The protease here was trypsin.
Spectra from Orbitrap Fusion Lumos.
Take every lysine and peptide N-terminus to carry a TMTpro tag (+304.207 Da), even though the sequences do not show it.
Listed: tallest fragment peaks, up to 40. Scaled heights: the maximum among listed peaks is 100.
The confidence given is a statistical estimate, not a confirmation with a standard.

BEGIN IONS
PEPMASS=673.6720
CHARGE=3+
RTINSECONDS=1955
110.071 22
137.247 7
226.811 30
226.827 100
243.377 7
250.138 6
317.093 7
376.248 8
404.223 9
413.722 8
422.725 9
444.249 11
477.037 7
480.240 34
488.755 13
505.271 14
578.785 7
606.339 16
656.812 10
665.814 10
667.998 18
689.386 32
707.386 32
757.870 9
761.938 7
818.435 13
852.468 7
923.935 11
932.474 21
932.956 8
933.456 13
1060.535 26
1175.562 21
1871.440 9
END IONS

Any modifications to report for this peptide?
None.

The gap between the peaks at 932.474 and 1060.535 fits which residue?
The interval measures 128.061 and matches glutamine (Q), residue mass 128.059.

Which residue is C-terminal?
Arginine [R].

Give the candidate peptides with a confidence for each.
TEATHDQNEALTTGAR
Estimated probability: 99%

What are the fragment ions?
mz,ion
480.240,b6 2+
689.386,y7
707.386,b4
1060.535,y10
110.071,immonium H
932.474,y9
1175.562,y11
667.998,parent-NH3 3+
606.339,b3
505.271,y5
818.435,y8
656.812,y12 2+
665.814,b9 2+
757.870,b11 2+
422.725,b5 2+
404.223,y4
413.722,b5-H2O 2+

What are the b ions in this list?
b3, b4, b5, b6, b9 and b11.

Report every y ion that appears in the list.
y4, y5, y7, y8, y9, y10, y11 and y12.